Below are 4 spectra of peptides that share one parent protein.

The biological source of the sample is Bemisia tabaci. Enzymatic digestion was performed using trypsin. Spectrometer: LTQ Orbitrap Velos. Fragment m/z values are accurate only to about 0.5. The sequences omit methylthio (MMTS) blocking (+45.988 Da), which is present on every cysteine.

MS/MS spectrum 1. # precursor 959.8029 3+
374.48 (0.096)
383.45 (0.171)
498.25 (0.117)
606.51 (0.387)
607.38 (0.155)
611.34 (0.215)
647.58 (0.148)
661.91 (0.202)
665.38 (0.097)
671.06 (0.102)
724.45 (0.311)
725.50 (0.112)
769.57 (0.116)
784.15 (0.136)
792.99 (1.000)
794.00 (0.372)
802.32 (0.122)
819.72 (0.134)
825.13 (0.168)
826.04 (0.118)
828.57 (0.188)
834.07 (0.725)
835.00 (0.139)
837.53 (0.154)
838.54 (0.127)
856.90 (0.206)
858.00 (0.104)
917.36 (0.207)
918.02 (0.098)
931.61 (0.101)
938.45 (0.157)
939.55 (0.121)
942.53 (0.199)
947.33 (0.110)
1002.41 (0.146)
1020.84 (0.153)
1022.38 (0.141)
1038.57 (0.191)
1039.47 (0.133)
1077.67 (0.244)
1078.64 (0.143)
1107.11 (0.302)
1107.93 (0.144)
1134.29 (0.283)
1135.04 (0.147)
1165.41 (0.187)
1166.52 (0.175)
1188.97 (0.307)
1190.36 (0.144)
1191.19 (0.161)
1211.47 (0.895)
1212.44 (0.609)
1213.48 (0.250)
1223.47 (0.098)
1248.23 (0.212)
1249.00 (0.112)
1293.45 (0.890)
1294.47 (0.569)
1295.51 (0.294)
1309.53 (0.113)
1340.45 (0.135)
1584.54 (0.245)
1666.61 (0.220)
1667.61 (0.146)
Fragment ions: 498.25 [y4], 611.34 [y5 +L], 724.45 [y6 +L], 837.53 [y7 +L], 1211.47 [y10 +PCQ], 606.51 [y10^2], 1340.45 [y11 +E], 1584.54 [y13 +PF], 792.99 [y13^2], 828.57 [y14^2 +A], 856.90 [y15^2 +G], 938.45 [y16^2 +Y], 1038.57 [y18^2 +SL], 1107.11 [y19^2 +H], 1188.97 [y20^2 +Y], 1309.53 [y22^2 +EL], 917.36 [y23^3 +M], 665.38 [b5], 802.32 [b6 +H], 1002.41 [b8 +SL], 1165.41 [b9 +Y], 1293.45 [b11 +GA], 769.57 [b13^2 +PF], 1666.61 [b14 +E], 834.07 [b14^2], 1020.84 [b17^2 +PCQ], 1077.67 [b18^2 +L], 1134.29 [b19^2 +L], 1190.36 [b20^2 +L], 1248.23 [b21^2 +D], 947.33 [y8-H2O], 725.50 [y6 isotope], 1212.44 [y10 isotope], 1294.47 [b11 isotope], 1667.61 [b14 isotope]
Match: KMELYHSLYGAPFEPCQLLLDHAR (99%)

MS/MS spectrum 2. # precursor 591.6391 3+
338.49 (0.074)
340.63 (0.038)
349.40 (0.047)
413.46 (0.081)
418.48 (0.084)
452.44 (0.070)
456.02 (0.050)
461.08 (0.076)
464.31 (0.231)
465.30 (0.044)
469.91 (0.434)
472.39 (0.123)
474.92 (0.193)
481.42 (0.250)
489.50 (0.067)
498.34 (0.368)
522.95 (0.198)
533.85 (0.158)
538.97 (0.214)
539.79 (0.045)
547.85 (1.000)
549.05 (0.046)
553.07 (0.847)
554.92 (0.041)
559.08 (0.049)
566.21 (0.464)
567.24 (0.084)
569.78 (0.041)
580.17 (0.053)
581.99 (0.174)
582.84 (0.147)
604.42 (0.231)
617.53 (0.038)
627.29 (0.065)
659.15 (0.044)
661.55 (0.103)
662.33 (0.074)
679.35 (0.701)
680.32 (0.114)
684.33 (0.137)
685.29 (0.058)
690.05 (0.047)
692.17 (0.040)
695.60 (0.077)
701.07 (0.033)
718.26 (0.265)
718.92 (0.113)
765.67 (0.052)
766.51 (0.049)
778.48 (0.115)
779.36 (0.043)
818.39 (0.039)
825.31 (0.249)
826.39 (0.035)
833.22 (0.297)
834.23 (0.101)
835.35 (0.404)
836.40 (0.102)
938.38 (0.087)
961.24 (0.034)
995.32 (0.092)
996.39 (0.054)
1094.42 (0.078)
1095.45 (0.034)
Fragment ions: 566.21 [y4], 679.35 [y5 +I], 778.48 [y6 +V], 835.35 [y7 +G], 474.92 [y8^2 +L], 825.31 [b8], 413.46 [b8^2], 938.38 [b9 +L], 469.91 [b9^2], 995.32 [b10 +G], 498.34 [b10^2], 1094.42 [b11 +V], 547.85 [b11^2], 604.42 [b12^2 +I], 661.55 [b13^2 +N], 718.26 [b14^2 +N], 818.39 [y7-NH3], 538.97 [y10^2 or b11-H2O^2], 567.24 [y4 isotope], 680.32 [y5 isotope], 779.36 [y6 isotope], 826.39 [b8 isotope], 836.40 [y7 isotope], 996.39 [b10 isotope], 1095.45 [b11 isotope]
Match: DRPVNDGALGVINNYR (99%)

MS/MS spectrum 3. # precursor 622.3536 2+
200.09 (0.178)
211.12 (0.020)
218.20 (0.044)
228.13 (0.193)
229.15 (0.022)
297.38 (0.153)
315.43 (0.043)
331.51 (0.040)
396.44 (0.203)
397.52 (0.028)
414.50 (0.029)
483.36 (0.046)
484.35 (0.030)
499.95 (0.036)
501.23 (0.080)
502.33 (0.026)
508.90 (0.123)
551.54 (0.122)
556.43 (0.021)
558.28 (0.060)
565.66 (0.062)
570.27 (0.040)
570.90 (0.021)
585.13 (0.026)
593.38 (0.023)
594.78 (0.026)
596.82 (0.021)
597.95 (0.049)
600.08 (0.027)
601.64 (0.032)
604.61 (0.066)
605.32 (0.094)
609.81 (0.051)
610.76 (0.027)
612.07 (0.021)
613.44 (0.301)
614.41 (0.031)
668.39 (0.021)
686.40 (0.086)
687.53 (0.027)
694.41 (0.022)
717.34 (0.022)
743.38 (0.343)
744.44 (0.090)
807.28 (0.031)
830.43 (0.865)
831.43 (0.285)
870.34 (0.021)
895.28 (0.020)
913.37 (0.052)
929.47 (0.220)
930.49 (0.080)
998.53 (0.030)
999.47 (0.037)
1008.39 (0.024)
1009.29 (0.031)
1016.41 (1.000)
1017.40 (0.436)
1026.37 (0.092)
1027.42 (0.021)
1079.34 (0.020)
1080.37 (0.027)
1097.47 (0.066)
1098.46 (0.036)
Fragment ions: 218.20 [y2 +AK], 686.40 [y6], 743.38 [y7 +G], 830.43 [y8 +S], 929.47 [y9 +V], 1016.41 [y10 +S], 508.90 [y10^2], 228.13 [b2 +NI], 501.23 [b5 +SVS], 913.37 [b9], 1026.37 [b10 +L], 1097.47 [b11 +A], 999.47 [y10-NH3], 211.12 [b2-NH3], 200.09 [a2 or y2-H2O], 613.44 [precursor-H2O^2], 502.33 [b5 isotope], 687.53 [y6 isotope], 744.44 [y7 isotope], 831.43 [y8 isotope], 930.49 [y9 isotope], 1017.40 [y10 isotope], 1027.42 [b10 isotope], 1098.46 [b11 isotope]
Match: NISVSGQNLLAK (99%)

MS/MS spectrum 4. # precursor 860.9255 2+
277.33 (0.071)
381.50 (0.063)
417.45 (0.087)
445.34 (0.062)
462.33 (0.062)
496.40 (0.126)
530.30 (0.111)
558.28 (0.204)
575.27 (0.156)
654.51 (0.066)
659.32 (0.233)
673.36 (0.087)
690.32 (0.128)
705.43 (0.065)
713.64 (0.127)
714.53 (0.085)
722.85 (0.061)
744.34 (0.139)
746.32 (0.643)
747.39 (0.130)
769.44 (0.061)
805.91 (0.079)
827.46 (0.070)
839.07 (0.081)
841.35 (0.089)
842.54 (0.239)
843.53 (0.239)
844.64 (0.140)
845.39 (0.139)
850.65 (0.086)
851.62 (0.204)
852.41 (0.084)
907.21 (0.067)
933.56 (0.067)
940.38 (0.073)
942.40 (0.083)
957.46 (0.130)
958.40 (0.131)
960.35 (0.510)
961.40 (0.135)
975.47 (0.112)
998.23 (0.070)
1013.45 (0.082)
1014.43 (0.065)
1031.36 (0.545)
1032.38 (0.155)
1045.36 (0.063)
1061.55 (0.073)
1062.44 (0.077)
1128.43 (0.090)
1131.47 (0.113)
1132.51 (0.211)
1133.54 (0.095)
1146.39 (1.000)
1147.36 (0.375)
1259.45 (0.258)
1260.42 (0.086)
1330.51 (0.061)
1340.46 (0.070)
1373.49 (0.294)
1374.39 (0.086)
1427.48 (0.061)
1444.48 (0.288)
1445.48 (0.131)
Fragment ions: 659.32 [y5], 746.32 [y6 +S], 960.35 [y8 +TL], 1031.36 [y9 +A], 1146.39 [y10 +D], 1259.45 [y11 +L], 1373.49 [y12 +N], 1444.48 [y13 +A], 722.85 [y13^2], 462.33 [b4], 575.27 [b5 +L], 690.32 [b6 +D], 975.47 [b9 +ATL], 1062.44 [b10 +S], 1340.46 [b12 +YD], 841.35 [y7-H2O], 942.40 [y8-H2O], 1013.45 [y9-H2O], 1128.43 [y10-H2O], 445.34 [b4-NH3], 558.28 [b5-NH3], 673.36 [b6-NH3], 744.34 [b7-NH3], 957.46 [b9-H2O], 958.40 [b9-NH3], 1045.36 [b10-NH3], 851.62 [precursor-H2O^2], 747.39 [y6 isotope], 961.40 [y8 isotope], 1032.38 [y9 isotope], 1147.36 [y10 isotope], 1260.42 [y11 isotope], 1374.39 [y12 isotope], 1445.48 [y13 isotope]
Match: YLANLDATLSYDSFK (99%)

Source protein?
Trifunctional enzyme subunit alpha, mitochondrial (BEMITA_LOCUS118, A0AAI8Y632).

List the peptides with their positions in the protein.
NISVSGQNLLAK (129-140), YLANLDATLSYDSFK (436-450), DRPVNDGALGVINNYR (656-671), KMELYHSLYGAPFEPCQLLLDHAR (742-765).

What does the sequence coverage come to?
67 of its 774 residues (9%).